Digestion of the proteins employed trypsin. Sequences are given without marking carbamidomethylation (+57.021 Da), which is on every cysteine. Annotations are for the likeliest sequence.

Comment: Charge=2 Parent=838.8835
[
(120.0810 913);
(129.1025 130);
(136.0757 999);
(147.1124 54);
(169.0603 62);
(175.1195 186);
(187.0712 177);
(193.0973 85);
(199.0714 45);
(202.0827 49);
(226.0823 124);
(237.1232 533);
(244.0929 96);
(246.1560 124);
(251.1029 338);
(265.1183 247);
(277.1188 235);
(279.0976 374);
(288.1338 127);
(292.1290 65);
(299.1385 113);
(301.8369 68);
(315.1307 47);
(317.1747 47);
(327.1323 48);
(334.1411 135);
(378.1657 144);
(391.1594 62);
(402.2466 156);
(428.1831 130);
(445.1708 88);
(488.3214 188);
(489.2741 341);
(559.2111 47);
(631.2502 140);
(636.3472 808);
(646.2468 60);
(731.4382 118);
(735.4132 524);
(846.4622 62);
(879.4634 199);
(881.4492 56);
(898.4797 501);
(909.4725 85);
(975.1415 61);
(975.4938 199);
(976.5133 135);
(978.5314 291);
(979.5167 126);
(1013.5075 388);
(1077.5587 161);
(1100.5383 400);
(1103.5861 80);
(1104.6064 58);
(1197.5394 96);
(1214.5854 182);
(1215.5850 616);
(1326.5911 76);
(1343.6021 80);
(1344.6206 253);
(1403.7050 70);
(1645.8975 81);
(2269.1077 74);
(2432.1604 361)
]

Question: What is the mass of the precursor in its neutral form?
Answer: 1675.752 Da, i.e. (m/z − 1.00728) × 2.

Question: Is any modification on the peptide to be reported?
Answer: Nope.

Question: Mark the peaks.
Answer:
y1 +R	175.12
y2 +A	246.16
y4 +GV	402.25
y5 +S	489.27
y6 +F	636.35
y7 +V	735.41
y8 +Y	898.48
y9 +D	1013.51
y10 +S	1100.54
y11 +N	1214.59
b2 +EG	187.07
b3 +F	334.14
y8-NH3	881.45
y12-NH3	1326.59
b2-H2O	169.06
b4-H2O	445.17
b5-H2O	559.21
b6-H2O	646.25
internal NS	202.08
internal EN-H2O	226.08
internal EN	244.09
internal DY-CO	251.10
internal FE	277.12
internal DY	279.10
internal FSG	292.13
internal DYV	378.17
internal FEN	391.16
imm F	120.08
imm Y	136.08

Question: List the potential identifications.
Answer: EGFENSDYVFSGVAR [almost certain]

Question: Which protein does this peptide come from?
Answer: xanthine dehydrogenase (SMACR_04084, A0A8S8ZLZ7), residues 747 to 761.

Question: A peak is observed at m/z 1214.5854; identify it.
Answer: m/z 1214.5854 corresponds to y11, i.e. the last 11 residues (NSDYVFSGVAR), charge 1+.

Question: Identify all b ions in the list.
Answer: b2 and b3.